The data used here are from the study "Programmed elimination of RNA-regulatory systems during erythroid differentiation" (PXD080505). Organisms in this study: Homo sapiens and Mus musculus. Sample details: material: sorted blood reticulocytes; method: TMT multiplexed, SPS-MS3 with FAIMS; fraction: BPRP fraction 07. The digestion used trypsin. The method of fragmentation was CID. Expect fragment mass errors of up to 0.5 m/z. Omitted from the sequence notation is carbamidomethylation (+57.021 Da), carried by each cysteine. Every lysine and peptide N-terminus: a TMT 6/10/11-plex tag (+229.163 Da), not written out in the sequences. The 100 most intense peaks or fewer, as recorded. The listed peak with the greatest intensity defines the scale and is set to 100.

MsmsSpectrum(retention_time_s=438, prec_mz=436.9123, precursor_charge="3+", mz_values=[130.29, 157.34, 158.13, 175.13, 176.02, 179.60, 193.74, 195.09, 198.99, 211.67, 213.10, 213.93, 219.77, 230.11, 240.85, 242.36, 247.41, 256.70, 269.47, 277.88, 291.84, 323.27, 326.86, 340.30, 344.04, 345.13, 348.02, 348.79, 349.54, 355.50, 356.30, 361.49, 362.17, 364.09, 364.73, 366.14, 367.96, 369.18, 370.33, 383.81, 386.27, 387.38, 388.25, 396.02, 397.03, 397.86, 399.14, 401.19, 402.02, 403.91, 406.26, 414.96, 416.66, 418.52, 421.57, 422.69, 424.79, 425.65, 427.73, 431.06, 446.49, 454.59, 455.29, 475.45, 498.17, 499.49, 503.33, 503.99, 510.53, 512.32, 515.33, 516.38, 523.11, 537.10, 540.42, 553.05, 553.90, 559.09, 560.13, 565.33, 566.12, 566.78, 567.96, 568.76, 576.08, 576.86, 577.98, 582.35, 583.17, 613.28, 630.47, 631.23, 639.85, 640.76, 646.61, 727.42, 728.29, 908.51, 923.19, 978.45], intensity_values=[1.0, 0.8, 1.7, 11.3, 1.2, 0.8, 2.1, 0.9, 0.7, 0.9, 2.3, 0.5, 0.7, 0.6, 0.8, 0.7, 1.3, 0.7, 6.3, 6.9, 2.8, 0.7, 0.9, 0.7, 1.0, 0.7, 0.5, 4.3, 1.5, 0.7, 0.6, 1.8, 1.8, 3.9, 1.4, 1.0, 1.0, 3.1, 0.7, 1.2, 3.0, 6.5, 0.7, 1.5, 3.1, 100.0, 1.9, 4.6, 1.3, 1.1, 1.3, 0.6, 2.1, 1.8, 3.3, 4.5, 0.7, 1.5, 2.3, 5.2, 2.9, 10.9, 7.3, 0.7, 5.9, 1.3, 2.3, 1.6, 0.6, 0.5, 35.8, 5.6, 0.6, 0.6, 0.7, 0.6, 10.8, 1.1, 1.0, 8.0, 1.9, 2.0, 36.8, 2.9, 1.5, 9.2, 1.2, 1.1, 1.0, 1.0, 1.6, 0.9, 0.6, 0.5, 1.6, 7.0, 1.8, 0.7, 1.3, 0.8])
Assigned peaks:
  175.13 y1 +R
  401.19 y3 +PE
  515.33 y4 +N
  727.42 y6 +PD
  364.09 y6++
  386.27 b1 +R
  193.74 b1++
  291.84 b3++ +PV
  397.86 b5++ +PD
  454.59 b6++ +N
  503.33 b7++ +P
  567.96 b8++ +E
  565.33 b3-NH3
  431.06 precursor-H2O+++
  402.02 y3 13C
  516.38 y4 13C
  728.29 y6 13C
First choice: RPVPDNPER, firm, 99%
PTMs: only the fixed ones | Formula: C53[13C]4H94N17[15N]O17 | Share of listed intensity explained: 62% | Backbone bonds with an ion: 6 of 8 | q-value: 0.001 | Protein: Erythroid membrane-associated protein (Ermap, Q9JLN5) | Position in protein: 358-366 | Protein's organism: Mus musculus | Observed mass: 1307.715 Da | Order not fixed by the main ion series: P2-V3, P4-D5